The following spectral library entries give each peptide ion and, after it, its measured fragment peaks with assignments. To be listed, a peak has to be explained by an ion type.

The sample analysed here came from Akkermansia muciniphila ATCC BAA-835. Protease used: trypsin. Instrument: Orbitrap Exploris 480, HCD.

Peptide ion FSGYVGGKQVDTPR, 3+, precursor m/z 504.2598
120.08 100 F immonium
136.08 17 Y immonium
175.12 5 y1+
186.12 4 internal GK
193.10 8 internal GY-CO
207.11 25 a2+
217.10 4 b2-H2O+
221.09 6 internal GY
235.11 11 b2+
243.14 3 internal GGK
255.14 3 y2-NH3+
272.17 5 y2+
274.12 7 b3-H2O+
292.13 3 b3+
308.12 12 internal SGY
342.21 3 internal VGGK
373.22 22 y3+
422.24 3 y7++
450.75 5 y8++
470.74 3 y9-NH3++
479.26 27 y9++
488.25 11 y4+
520.28 3 y10-NH3++
528.79 32 y10++
587.32 14 y5+
610.32 7 y11++
638.83 34 y12++
673.35 4 y13-H2O++
673.83 4 y13-NH3++
682.35 38 y13++
698.34 3 y6-NH3+
715.37 23 y6+
843.46 3 y7+
900.49 8 y8+
957.51 38 y9+
1056.57 7 y10+
Probability: 99%

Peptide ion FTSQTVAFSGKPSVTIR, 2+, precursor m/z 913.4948
120.08 4 F immonium
175.12 9 y1+
216.10 6 internal SQ
221.13 8 a2+
231.11 3 b2-H2O+
249.12 14 b2+
288.20 3 y2+
299.13 9 internal TSQ-H2O
317.15 10 internal TSQ
318.14 6 b3-H2O+
389.25 9 y3+
418.20 3 internal TSQT
446.20 6 b4-H2O+
464.22 8 b4+
547.25 15 b5-H2O+
565.26 13 b5+
581.84 7 y11++
631.37 6 y12++
646.32 15 b6-H2O+
664.33 8 b6+
672.40 65 y6+
681.89 11 y13++
717.36 10 b7-H2O+
735.36 7 b7+
737.41 4 y14-NH3++
745.92 8 y14++
780.43 3 y15-H2O++
780.93 5 y15-NH3++
789.44 23 y15++
789.94 24 y15++ isotope
800.50 8 y7+
839.96 7 y16++
857.52 30 y8+
864.43 4 b8-H2O+
882.44 3 b8+
904.49 11 p-H2O++
904.99 23 p-NH3++
944.55 63 y9+
1091.62 62 y10+
1162.66 100 y11+
1261.72 34 y12+
1362.78 22 y13+
Probability: 99%

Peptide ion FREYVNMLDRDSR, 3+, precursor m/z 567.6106
102.05 8 E immonium
104.05 8 M immonium
120.08 17 F immonium
136.08 17 Y immonium
175.12 11 y1+
262.15 68 y2+
267.14 13 y4++
287.15 6 b2-NH3+
553.27 4 y9++
561.94 15 p-NH3+++
596.29 6 b4+
631.28 12 y5-NH3+
634.80 7 y10++
667.36 4 a5+
695.35 6 b5+
699.33 19 y11++
720.34 100 b11++
744.36 8 y6-NH3+
768.86 4 y12-NH3++
809.40 14 b6+
940.43 6 b7+
1168.55 7 b9+
Probability: 99%

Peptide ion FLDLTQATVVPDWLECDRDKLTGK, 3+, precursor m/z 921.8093
120.08 43 F immonium
129.10 11 y1-H2O+
201.12 17 y4-NH3++
229.12 10 internal LD
230.11 10 internal TQ
233.16 46 a2+
261.16 24 b2+
301.15 8 internal TQA
305.18 14 y3+
312.16 8 internal VPD
330.17 9 internal DLT
371.23 6 internal ATVV
376.19 100 b3+
400.22 6 internal QATV
418.27 7 y4+
461.28 13 a4+
489.27 9 b4+
572.31 10 b5-H2O+
590.32 14 b5+
700.37 6 b6-H2O+
732.37 14 y12++
789.41 8 b7+
817.49 9 y7+
829.41 10 y14-H2O++
838.41 87 y14++
879.43 5 y15-NH3++
887.94 45 y15++
916.14 7 p-NH3+++
937.48 20 y16++
979.50 7 y17-NH3++
988.00 54 y17++
1014.52 10 y18-H2O++
1023.52 52 y18++
1079.04 25 y19-NH3++
1087.56 26 y19++
1129.56 9 y20-NH3++
1138.08 39 y20++
1164.57 9 y10+
1194.63 8 y21++
1252.13 13 y22++
1252.63 27 y22++ isotope
1277.65 8 y11+
1463.73 9 y12+
1675.82 38 y14+
Probability: 99%